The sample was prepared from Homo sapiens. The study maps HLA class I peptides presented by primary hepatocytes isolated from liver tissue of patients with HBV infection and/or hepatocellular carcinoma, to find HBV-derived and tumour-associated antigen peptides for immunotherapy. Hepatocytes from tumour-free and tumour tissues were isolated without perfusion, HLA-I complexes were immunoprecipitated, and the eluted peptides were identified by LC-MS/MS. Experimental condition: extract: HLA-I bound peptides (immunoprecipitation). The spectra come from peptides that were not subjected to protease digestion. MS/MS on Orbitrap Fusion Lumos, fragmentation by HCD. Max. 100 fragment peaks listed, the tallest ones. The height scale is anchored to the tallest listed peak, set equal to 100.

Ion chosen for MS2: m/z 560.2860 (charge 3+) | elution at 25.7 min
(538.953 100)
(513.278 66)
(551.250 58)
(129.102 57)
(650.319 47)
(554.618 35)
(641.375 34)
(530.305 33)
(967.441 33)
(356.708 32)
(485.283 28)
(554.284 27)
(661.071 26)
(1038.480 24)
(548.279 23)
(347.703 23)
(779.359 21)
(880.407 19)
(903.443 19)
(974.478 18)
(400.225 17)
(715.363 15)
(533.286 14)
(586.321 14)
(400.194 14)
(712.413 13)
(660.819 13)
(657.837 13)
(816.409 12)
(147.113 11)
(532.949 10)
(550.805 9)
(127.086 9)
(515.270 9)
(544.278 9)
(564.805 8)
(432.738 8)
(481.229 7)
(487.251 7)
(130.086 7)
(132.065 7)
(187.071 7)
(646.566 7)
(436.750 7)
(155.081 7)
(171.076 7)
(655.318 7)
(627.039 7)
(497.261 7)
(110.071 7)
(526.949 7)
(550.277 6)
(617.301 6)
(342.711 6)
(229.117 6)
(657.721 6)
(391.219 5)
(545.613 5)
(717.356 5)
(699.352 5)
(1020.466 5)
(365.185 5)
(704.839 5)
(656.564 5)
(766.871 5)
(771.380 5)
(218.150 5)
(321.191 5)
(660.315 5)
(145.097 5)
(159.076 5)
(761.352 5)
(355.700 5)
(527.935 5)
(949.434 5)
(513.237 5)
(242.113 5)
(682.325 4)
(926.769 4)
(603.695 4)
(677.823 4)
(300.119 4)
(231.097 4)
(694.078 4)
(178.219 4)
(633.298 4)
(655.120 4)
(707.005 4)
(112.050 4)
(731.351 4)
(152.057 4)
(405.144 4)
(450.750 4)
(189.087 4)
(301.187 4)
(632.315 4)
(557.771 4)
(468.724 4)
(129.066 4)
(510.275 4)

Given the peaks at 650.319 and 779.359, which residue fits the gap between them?
Gap 129.040: glutamate (E), residue mass 129.043.

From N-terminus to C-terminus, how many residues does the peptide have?
15 residues.

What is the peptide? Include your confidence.
RENIKASTEVGEM(ox)AK
Match confidence: confident
Competing matches: none

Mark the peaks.
147.113: y1, 218.150: y2, 365.185: y3, 551.250: y5, 650.319: y6, 779.359: y7, 880.407: y8, 967.441: y9, 1038.480: y10, 400.194: b3, 513.278: b4, 641.375: b5, 321.191: b5 2+, 712.413: b6, 356.708: b6 2+, 400.225: b7 2+, 450.750: b8 2+, 515.270: b9 2+, 564.805: b10 2+, 657.837: b12 2+, 731.351: b13 2+, 766.871: b14 2+, 129.102: y1-H2O, 130.086: y1-NH3, 301.187: y3-CH4SO, 487.251: y5-CH4SO, 586.321: y6-CH4SO, 633.298: y6-NH3, 715.363: y7-CH4SO, 761.352: y7-H2O, 816.409: y8-CH4SO, 903.443: y9-CH4SO, 949.434: y9-H2O, 974.478: y10-CH4SO, 1020.466: y10-H2O, 347.703: b6-H2O 2+, 391.219: b7-H2O 2+, 485.283: a4, 538.953: precursor-CH4SO 3+, 554.284: precursor-H2O 3+, 159.076: AS internal, 171.076: ST-H2O internal, 187.071: GE internal, 189.087: ST internal, 229.117: EV internal, 231.097: TE internal, 405.144: GEM(ox)A internal, 554.618: precursor-H2O 3+ M+1

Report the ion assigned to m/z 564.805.
What appears at m/z 564.805 is b10 2+, namely the first 10 residues (RENIKASTEV), charge 2+.

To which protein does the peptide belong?
Adenylate kinase 4, mitochondrial (AK4, P27144), residues 41 to 55.

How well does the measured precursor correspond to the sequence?
The calculated m/z is 560.2858, so the error is +0.3 ppm.